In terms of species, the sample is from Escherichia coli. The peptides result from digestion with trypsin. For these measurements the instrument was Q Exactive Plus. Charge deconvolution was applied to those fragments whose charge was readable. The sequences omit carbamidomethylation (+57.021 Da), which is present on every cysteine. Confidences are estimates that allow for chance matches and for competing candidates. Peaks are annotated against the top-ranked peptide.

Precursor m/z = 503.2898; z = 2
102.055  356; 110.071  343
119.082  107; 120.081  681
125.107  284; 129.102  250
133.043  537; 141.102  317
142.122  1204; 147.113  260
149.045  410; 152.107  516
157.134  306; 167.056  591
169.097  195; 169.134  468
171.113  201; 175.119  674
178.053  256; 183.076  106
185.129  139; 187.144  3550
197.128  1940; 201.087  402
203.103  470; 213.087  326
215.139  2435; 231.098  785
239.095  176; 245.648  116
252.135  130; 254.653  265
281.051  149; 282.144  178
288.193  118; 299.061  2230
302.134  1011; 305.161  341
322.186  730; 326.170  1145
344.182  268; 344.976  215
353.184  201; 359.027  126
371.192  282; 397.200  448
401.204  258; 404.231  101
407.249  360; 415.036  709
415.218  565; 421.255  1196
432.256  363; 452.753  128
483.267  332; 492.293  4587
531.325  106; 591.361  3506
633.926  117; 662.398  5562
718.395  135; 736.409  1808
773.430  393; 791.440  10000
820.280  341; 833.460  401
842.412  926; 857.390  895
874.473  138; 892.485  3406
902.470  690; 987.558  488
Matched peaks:
- 175.119: y1 +R
- 322.186: y2 +F
- 421.255: y3 +V
- 492.293: y4 +A
- 591.361: y5 +V
- 662.398: y6 +A
- 791.440: y7 +E
- 892.485: y8 +T
- 215.139: b2 +LT
- 344.182: b3 +E
- 415.218: b4 +A
- 305.161: y2-17
- 404.231: y3-17
- 773.430: y7-18
- 874.473: y8-18
- 197.128: b2-18
- 326.170: b3-18
- 187.144: a2
- 171.113: AV internal
- 183.076: EA-18 internal
- 201.087: EA internal
- 203.103: TE-28 internal
- 213.087: TE-18 internal
- 231.098: TE internal
- 302.134: TEA internal
- 371.192: EAVA internal
- 401.204: TEAV internal
- 102.055: immonium E
- 120.081: immonium F
Peptide call: LTEAVAVFR
Reliability: 0.99
Mods: none; Monoisotopic mass: 1004.5655 Da; Mass error: -0.4 ppm; Bond coverage: 8 of 8; Stretches of unproven order: none